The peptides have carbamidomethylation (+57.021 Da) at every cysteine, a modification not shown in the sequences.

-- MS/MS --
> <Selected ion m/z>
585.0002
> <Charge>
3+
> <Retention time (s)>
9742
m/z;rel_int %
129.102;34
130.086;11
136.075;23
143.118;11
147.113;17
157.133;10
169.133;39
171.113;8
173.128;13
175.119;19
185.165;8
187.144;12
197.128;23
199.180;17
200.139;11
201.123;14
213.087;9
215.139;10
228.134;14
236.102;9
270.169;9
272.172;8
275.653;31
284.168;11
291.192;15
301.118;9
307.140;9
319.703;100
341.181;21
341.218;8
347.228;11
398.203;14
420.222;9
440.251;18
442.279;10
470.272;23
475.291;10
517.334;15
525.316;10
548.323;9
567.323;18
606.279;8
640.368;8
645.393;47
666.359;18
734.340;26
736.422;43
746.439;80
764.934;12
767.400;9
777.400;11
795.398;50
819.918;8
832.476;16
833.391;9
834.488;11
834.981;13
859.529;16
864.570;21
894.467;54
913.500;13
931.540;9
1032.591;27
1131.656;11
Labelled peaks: y1 +K (147.11), y3 +TV (347.23), y4 +Q (475.29), y6 +GI (645.39), y7 +T (746.44), y8 +L (859.53), b6 (666.36), b7 +E (795.40), b7++ (398.20), b8 +V (894.47), y1-H2O (129.10), y1-NH3 (130.09), b2-NH3 (213.09), a7 (767.40)
Leading candidate: TQSHLVEVLTGIQTVK
Confidence: 99%
Calculated monoisotopic mass: 1751.9781 Da
Precursor error: +0.4 ppm
Neutral mass: 1751.979 Da
Residues whose order the peaks leave open: T1-V6, G11-I12, T14-V15

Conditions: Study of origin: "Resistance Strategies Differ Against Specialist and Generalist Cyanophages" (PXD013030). The sample: organism: Synechococcus; treatment: cyanophage infection. Proteins were cut into peptides with trypsin. Tandem mass spectra were obtained on Q Exactive by means of HCD fragmentation.